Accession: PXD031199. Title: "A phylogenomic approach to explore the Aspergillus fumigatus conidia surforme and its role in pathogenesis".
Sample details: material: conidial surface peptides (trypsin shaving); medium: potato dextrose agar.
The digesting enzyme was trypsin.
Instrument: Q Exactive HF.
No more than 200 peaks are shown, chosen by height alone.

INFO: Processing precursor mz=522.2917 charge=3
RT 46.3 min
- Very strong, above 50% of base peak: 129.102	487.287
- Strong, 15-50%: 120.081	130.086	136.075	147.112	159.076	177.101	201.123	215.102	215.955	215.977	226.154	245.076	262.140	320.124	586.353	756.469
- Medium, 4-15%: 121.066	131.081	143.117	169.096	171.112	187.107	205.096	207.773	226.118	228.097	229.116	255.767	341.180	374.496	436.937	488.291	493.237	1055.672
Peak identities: 147.11: y1, 262.14: y2, 487.29: y4, 586.35: y5, 756.47: y7, 159.08: b2, 129.10: y1-18, 130.09: y1-17, 187.11: y3-17^2+, 228.10: b3-18, 131.08: a2, 341.18: int. PKD, 136.08: Imm-Y, 488.29: y4 iso1
Interpretation: TGSTYSLVAVVPKDK
Conf.: strong
Competing matches: nothing close
Chemical formula: C70H117N17O23; Theoretical neutral mass: 1563.8508 Da; Backbone bonds with an ion: 6 of 14; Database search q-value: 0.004; Precursor neutral mass: 1563.853 Da; Residues whose order the peaks leave open: T1-G2, S3-V8, A9-V10, P12-K13